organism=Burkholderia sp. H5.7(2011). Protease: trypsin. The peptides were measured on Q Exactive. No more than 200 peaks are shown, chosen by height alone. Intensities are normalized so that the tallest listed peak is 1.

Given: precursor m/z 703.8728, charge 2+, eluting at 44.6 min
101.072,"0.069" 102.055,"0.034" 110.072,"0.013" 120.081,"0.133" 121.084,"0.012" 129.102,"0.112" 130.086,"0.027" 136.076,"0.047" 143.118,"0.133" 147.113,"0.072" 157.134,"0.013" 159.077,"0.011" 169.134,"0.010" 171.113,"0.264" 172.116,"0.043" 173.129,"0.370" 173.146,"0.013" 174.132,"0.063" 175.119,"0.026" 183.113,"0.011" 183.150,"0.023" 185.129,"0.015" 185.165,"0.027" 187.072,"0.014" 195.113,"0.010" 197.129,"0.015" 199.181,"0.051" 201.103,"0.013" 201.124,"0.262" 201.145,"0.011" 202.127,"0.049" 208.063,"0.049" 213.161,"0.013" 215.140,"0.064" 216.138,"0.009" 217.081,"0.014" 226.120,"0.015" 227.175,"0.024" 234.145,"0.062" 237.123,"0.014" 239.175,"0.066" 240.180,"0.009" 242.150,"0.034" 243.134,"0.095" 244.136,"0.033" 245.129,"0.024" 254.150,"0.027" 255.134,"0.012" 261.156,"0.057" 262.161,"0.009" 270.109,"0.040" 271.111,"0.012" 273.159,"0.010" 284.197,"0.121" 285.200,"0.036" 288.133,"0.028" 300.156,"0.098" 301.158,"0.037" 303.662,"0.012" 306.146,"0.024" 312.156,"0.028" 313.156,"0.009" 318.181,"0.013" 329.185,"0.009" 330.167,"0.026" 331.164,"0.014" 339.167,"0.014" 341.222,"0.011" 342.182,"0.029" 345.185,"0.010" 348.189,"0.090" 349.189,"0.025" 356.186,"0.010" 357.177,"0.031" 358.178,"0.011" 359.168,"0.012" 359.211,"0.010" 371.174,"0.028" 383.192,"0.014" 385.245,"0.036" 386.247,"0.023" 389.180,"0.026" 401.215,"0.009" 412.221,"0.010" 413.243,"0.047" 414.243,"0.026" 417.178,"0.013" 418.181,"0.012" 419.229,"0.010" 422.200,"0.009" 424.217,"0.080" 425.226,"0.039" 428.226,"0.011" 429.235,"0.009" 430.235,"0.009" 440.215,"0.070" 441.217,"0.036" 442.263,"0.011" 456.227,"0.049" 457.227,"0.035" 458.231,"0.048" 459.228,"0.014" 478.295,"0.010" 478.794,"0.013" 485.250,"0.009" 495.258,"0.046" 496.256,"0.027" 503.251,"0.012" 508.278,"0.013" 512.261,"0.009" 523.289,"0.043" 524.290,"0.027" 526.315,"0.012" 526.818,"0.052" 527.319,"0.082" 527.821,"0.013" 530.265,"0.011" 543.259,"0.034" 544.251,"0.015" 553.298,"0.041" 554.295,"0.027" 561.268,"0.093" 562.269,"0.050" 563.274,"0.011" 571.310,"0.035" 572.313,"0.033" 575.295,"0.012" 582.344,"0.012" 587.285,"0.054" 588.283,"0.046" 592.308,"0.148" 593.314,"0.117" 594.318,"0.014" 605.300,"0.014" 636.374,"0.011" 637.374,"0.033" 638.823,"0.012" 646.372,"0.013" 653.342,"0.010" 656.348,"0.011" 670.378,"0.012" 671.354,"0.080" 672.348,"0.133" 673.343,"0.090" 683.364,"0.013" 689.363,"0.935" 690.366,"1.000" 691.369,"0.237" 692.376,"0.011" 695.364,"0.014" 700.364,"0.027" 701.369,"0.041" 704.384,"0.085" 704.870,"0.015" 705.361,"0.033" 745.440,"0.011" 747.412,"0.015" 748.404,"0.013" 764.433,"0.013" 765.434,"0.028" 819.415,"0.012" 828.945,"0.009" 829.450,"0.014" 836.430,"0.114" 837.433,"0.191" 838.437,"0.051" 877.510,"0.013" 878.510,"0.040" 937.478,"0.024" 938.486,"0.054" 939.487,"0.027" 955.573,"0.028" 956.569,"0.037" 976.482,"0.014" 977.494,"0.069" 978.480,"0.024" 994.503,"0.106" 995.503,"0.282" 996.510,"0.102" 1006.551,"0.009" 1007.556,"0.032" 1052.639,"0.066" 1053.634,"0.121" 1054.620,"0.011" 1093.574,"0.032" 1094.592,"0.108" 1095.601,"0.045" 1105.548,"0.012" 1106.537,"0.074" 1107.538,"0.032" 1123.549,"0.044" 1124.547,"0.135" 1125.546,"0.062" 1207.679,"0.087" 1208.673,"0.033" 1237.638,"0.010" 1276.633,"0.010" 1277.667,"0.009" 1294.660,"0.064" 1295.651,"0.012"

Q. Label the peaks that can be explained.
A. 689.36 is y6, 171.11 is b2, 592.31 is y5, 143.12 is a2, 120.08 is imm F, 284.20 is b3, 593.31 is y5+i, 836.43 is y7, 129.10 is y1-H2O, 994.50 is y9, 300.16 is int. GLE, 348.19 is y3, 671.35 is y6-H2O, 147.11 is y1, 234.15 is y2, 456.23 is int. PPFN, 413.24 is b4, 495.26 is y4, 1123.55 is y10, 172.12 is b2+i, 553.30 is b6-H2O, 301.16 is int. GLE+i, 285.20 is b3+i, 385.25 is a4, 571.31 is b6, 102.06 is imm E, 543.26 is int. PPFNS, 357.18 is int. GLEG, 342.18 is int. FPP, 288.13 is int. GTF-H2O, 700.36 is b7-H2O, 130.09 is y1-NH3, 414.24 is b4+i, 349.19 is y3+i, 937.48 is y8, 306.15 is int. GTF, 695.36 is precursor-NH3²⁺, 594.32 is y5+2i, 976.48 is y9-H2O, 331.16 is y3-NH3, 121.08 is imm F+i, 358.18 is int. GLEG+i, 345.19 is y6²⁺, 1276.63 is y12-NH3

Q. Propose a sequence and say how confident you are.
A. IGLEGTFPPFNSK (99%)
Probably mixed in: TVISELQLVYNK (2+, m/z 703.90): 201.12 is b2, 261.16 is y2, 424.22 is y3, 523.29 is y4, 636.37 is y5, 764.43 is y6, 877.51 is y7